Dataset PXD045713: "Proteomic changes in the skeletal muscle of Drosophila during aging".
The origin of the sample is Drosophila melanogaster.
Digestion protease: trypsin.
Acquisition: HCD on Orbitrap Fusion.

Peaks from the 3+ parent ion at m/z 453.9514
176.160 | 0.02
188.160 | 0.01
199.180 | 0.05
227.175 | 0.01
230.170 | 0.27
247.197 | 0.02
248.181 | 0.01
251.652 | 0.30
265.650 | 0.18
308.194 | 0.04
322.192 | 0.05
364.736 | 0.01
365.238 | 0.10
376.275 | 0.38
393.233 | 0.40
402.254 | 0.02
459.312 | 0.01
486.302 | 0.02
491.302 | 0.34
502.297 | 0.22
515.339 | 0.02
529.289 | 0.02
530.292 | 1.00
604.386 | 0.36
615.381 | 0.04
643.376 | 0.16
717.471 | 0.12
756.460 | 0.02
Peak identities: y1 +K(tmt) (376.275), y2 +D (491.302), y3 +L (604.386), y4 +L (717.471), b1 +(tmt)-Y (393.233), b2 +H (530.292), b2²⁺ (265.650), b3 +L (643.376), b3²⁺ (322.192), b4 +L (756.460), a1 (365.238), a2 (502.297), a3 (615.381), int LL-CO (199.180), int LL (227.175), intact tag (230.170)
Top hit: (tmt)-YHLLLDK(tmt)
Assignment confidence: 0.99
Molecular formula: C59[13C]8H108N12[15N]2O15 | Explained intensity: 88% | Bonds covered: 6 of 6 | Protein: Protein vav (Vav, Q9NHV9) | Species: Drosophila melanogaster